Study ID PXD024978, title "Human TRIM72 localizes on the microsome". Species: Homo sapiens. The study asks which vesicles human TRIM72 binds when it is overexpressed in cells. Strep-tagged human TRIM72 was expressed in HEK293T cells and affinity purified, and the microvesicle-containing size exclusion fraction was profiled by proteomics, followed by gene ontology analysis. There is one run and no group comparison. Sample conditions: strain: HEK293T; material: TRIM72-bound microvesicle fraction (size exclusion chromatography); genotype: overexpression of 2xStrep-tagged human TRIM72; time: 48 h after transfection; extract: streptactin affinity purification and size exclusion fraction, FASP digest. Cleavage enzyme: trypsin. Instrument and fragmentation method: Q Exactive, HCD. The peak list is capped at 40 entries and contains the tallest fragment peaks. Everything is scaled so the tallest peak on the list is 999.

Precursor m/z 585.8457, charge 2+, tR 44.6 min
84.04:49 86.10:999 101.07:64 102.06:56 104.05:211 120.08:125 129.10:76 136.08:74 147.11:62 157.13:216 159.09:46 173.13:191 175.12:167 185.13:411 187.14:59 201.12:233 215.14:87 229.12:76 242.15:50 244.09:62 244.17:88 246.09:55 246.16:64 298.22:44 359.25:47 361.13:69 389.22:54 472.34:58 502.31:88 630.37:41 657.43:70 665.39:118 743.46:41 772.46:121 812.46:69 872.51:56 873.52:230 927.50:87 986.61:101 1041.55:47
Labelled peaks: 175.12 [y1] | 246.16 [y2] | 185.13 [b2] | 157.13 [a2] | 187.14 [int. LT-CO] | 215.14 [int. LT] | 86.10 [L/I immonium]
First choice: IALTDNALIAR
Certainty: 80%
Observed mass: 1169.677 Da